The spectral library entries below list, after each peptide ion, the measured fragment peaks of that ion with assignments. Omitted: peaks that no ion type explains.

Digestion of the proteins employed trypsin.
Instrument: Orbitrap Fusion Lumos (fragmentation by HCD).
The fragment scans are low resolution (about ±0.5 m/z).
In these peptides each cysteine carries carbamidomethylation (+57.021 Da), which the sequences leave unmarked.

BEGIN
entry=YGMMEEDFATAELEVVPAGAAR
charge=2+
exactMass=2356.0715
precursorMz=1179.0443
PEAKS
(542.34 999) = y6
(1283.80 614) = y13
(1182.75 534) = y12
(1354.83 389) = y14
(641.38 344) = y7
(982.62 309) = y10
(1111.62 260) = y11
(869.48 238) = y9
(543.31 222) = y6+i
(1501.84 215) = y15
(1284.85 213) = y13+i
(1074.59 211) = b9
(740.44 194) = y8
(1746.04 183) = y17
(1502.82 170) = y15+i
(1616.90 167) = y16
(1183.82 145) = y12+i
(1355.78 145) = y14+i
(1747.05 141) = y17+i
(1617.92 135) = y16+i
(1875.03 124) = y18
(374.26 110) = y4
(352.11 102) = b3
(525.35 97) = y6-NH3
(1112.71 92) = y11+i
(642.31 91) = y7+i
(983.62 90) = y10+i
(1003.42 81) = b8
(1228.47 77) = b11-H2O
END
Match probability: 99%

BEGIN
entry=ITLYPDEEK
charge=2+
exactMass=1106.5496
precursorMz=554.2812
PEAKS
(617.33 999) = y5
(780.38 557) = y6
(893.47 457) = y7
(187.19 324) = a2
(618.32 293) = y5+i
(994.49 287) = y8
(215.17 222) = b2
(894.47 215) = y7+i
(310.27 173) = b3-H2O
(781.40 165) = y6+i
(995.47 158) = y8+i
(197.06 147) = b2-H2O
(599.32 60) = y5-H2O
(387.19 54) = y3-H2O
(520.24 53) = y4
(276.19 52) = y2
(405.20 51) = y3
(762.33 49) = y6-H2O
(390.82 32) = y6^2
(545.39 27) = p-H2O^2
(258.24 23) = y2-H2O
(463.35 21) = a4
END
Match probability: 99%

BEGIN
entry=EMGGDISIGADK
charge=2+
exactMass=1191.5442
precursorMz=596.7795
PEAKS
(590.37 999) = y6
(932.54 992) = y10
(390.23 577) = y4
(933.50 453) = y10+i
(703.40 448) = y7
(233.10 402) = a2
(472.22 401) = b5-H2O
(503.35 365) = y5
(591.37 276) = y6+i
(243.11 213) = b2-H2O
(262.14 207) = y2
(875.52 191) = y9
(818.46 185) = y8
(300.09 175) = b3-H2O
(357.21 155) = b4-H2O
(704.42 137) = y7+i
(333.19 114) = y3
(391.16 105) = y4+i
(819.38 91) = y8+i
(860.50 82) = b9
(315.16 76) = y3-H2O
(504.36 74) = y5+i
(876.49 70) = y9+i
(672.26 65) = b7-H2O
END
Match probability: 99%

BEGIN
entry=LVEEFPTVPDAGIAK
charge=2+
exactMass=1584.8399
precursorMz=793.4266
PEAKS
(968.60 999) = y10
(671.44 699) = y7
(969.55 452) = y10+i
(213.19 224) = b2
(185.20 197) = a2
(672.40 187) = y7+i
(459.30 170) = y5
(1115.63 167) = y11
(471.32 149) = b4
(342.23 135) = b3
(388.22 112) = y4
(484.98 107) = y10^2
(1116.63 103) = y11+i
(871.57 90) = y9
(770.47 88) = y8
(1373.73 68) = y13
(443.28 55) = a4
(1244.69 51) = y12
(590.32 51) = a5
(558.50 50) = y11^2
(460.25 47) = y5+i
(950.61 44) = y10-H2O
(1374.73 40) = y13+i
(472.31 34) = b4+i
(872.49 34) = y9+i
(1245.59 32) = y12+i
(771.47 30) = y8+i
(574.35 28) = y6
(653.39 28) = y7-H2O
(618.35 26) = b5
END
Match probability: 99%

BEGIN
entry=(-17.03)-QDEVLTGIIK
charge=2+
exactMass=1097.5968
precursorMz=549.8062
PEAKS
(644.50 999) = y6
(531.36 715) = y5
(356.10 380) = b3
(645.46 347) = y6+i
(430.36 308) = y4
(455.19 287) = b4
(743.51 230) = y7
(427.22 218) = a4
(260.19 211) = y2
(227.14 133) = b2
(328.14 121) = a3
(456.14 112) = b4+i
(431.32 111) = y4+i
(199.14 94) = a2
(413.30 94) = y4-NH3
(651.33 89) = b6-H2O
END
Match probability: 99%